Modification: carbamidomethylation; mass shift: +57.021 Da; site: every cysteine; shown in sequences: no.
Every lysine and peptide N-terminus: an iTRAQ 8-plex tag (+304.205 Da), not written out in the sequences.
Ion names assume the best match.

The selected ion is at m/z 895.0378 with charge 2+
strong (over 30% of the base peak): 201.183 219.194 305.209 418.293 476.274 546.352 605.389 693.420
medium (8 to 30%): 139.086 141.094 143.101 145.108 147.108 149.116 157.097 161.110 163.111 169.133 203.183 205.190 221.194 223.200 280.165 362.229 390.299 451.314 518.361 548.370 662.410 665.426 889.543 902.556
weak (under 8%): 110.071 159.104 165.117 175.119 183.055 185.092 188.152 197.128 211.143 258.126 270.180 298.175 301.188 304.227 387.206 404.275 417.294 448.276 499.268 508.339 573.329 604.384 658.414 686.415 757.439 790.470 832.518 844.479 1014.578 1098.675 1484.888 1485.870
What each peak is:
451.31 y1
548.37 y2
605.39 y3
662.41 y4
832.52 y6
362.23 b1
476.27 b2
573.33 b3
686.42 b4
757.44 b5
844.48 b6
1014.58 b8
448.28 a2
658.41 a4
305.21 whole tag
Assignment: GNPLASLGLGGPK (prob. 99%)
Calculated mass: 1788.0719 Da
Error: -6.1 ppm
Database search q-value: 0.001
Protein match: PDZ domain-containing protein (PTTT1_LOCUS9280, A0A8J9T0G0)
Observed mass: 1788.061 Da
Stretches of unproven order: none

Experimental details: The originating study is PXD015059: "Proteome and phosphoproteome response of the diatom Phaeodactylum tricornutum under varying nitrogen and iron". The sample was taken from Phaeodactylum tricornutum. Experimental condition: material: cells. Proteins were subjected to digestion with trypsin. The experiment used LTQ Orbitrap Velos as its mass spectrometer.